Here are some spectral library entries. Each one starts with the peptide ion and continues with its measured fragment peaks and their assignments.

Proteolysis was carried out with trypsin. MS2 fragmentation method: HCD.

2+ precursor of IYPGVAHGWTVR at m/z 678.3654
110.072 / 12 [Imm-H]
120.081 / 11
129.103 / 16
130.087 / 5
136.076 / 46 [Imm-Y]
147.113 / 13
155.082 / 23 [PG internal]
173.056 / 5
173.130 / 10 [TV-CO internal]
175.120 / 17 [y1]
199.181 / 100
201.124 / 14 [TV internal]
204.135 / 16
215.141 / 5
216.099 / 9
226.156 / 7
227.176 / 37
240.136 / 5
243.136 / 5
249.161 / 34 [a2]
254.151 / 22 [PGV internal]
277.156 / 7 [b2]
283.147 / 7
286.141 / 5
287.137 / 5
315.168 / 9
325.188 / 11 [PGVA internal]
333.178 / 10
356.221 / 8
378.209 / 10
398.171 / 5
413.721 / 12 [y7²⁺]
432.247 / 10
434.252 / 8
462.250 / 9 [PGVAH internal]
491.767 / 15 [y9²⁺]
531.288 / 5 [y10-H2O²⁺]
540.293 / 93 [y10²⁺]
547.276 / 10
561.317 / 5 [y4]
618.340 / 31 [y5]
621.826 / 6 [y11²⁺]
664.313 / 6
680.339 / 7
710.337 / 11
755.396 / 33 [y6]
779.346 / 6
826.435 / 34 [y7]
839.419 / 5
845.510 / 6
893.391 / 11
925.438 / 11
926.429 / 14
927.447 / 5
980.419 / 17
982.535 / 17 [y9]
996.474 / 10
997.471 / 15
1062.562 / 5 [y10-NH3]
1067.455 / 29
1079.579 / 59 [y10]
1108.507 / 6
1125.505 / 10
1126.514 / 24
Probability correct: 0.99

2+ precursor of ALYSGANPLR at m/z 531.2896
110.072 / 19
112.087 / 10 [Imm-R-NH3]
115.087 / 8
120.081 / 45
129.103 / 58
130.087 / 17
136.076 / 100 [Imm-Y]
143.119 / 8
147.113 / 27
155.118 / 6
157.134 / 43 [a2]
158.093 / 6 [y1-NH3]
169.134 / 24
173.129 / 7
175.120 / 34 [y1]
183.149 / 6
185.130 / 16 [b2]
185.165 / 6
197.129 / 14
200.140 / 6
201.125 / 9
203.120 / 12
207.112 / 11
211.071 / 6
215.140 / 6
226.120 / 9
226.155 / 7
230.077 / 8
230.114 / 10
235.109 / 10
244.167 / 48
251.122 / 6
272.136 / 5
272.172 / 12
288.203 / 6 [y2]
378.711 / 7
449.232 / 14
499.300 / 7 [y4]
500.747 / 7
501.239 / 7
510.272 / 20
521.762 / 9
522.252 / 14
533.290 / 8
573.326 / 7
627.365 / 8 [y6]
662.336 / 6
670.335 / 22
671.349 / 10
697.371 / 7 [y7-NH3]
714.393 / 28 [y7]
717.297 / 6
756.417 / 6
782.414 / 8
790.393 / 6
817.409 / 9
823.430 / 7
860.433 / 8 [y8-NH3]
869.503 / 9
877.456 / 25 [y8]
886.399 / 6
904.425 / 6
936.509 / 6
1038.538 / 10
Probability correct: 0.99

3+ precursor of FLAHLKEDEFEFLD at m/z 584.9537
110.072 / 13 [Imm-H]
116.035 / 6 [y1-H2O]
120.081 / 100 [Imm-F]
129.103 / 12
130.066 / 3
130.087 / 6
134.045 / 32 [y1]
136.076 / 11
143.119 / 3
147.113 / 9
159.092 / 6
173.129 / 3
175.120 / 11
183.114 / 2
183.151 / 3
185.165 / 2
197.130 / 2
199.181 / 4
201.125 / 5
211.145 / 2
215.140 / 5
221.129 / 4
231.115 / 3
233.166 / 18 [a2]
243.134 / 3
245.077 / 4 [ED internal]
247.131 / 6 [y2]
249.126 / 6 [EF-CO internal]
261.161 / 11 [b2]
277.120 / 8 [EF internal]
322.189 / 3 [LAH internal]
402.248 / 3
441.265 / 3 [a4]
469.260 / 5 [b4]
512.215 / 3
515.335 / 4
533.277 / 2 [b9-H2O²⁺]
542.285 / 4 [b9²⁺]
554.355 / 3
582.344 / 7 [b5]
587.347 / 3
593.308 / 3
597.796 / 3
601.817 / 7
606.809 / 3 [b10-H2O²⁺]
615.814 / 4 [b10²⁺]
644.376 / 7
666.346 / 3
666.840 / 3
680.338 / 4 [b11²⁺]
757.463 / 4
758.436 / 2
776.419 / 3
776.908 / 3
821.457 / 2
858.530 / 3
882.350 / 3
954.507 / 4 [b8]
955.497 / 2
1065.543 / 2 [b9-H2O]
1083.556 / 5 [b9]
1230.608 / 3
1359.668 / 3 [b11]
1360.664 / 3 [b11 13C]
Probability correct: 0.99

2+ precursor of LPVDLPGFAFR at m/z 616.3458
110.072 / 23
120.081 / 100 [Imm-F]
129.103 / 62
130.087 / 17
136.076 / 22
143.119 / 5
145.098 / 5
147.114 / 22
155.083 / 4
157.097 / 12
157.134 / 4
159.093 / 5
167.095 / 5
169.134 / 23
173.130 / 4
175.120 / 24 [y1]
178.062 / 6
183.114 / 4
183.150 / 14 [a2]
185.129 / 3
189.088 / 3
195.089 / 19
197.130 / 12
199.182 / 12
200.141 / 4
201.125 / 10
202.085 / 3
211.146 / 13 [b2]
215.139 / 6
217.083 / 5
217.136 / 5
227.176 / 6
233.166 / 20
245.129 / 3
261.161 / 8
286.141 / 3
294.183 / 10
306.152 / 4
312.157 / 29 [PVD internal]
358.153 / 11
373.188 / 3 [PGFA internal]
397.248 / 6 [a4]
425.242 / 13 [b4]
471.240 / 4
478.304 / 3
547.331 / 6
570.340 / 4
573.317 / 4
585.281 / 5
597.315 / 4 [y5]
618.338 / 5
656.320 / 3
676.386 / 5
677.351 / 3 [y6-NH3]
678.374 / 4
694.371 / 55 [y6]
717.409 / 3
807.456 / 18 [y7]
840.461 / 3
913.535 / 5
922.483 / 27 [y8]
1021.551 / 14 [y9]
1118.598 / 4 [y10]
1223.691 / 3
Probability correct: 0.99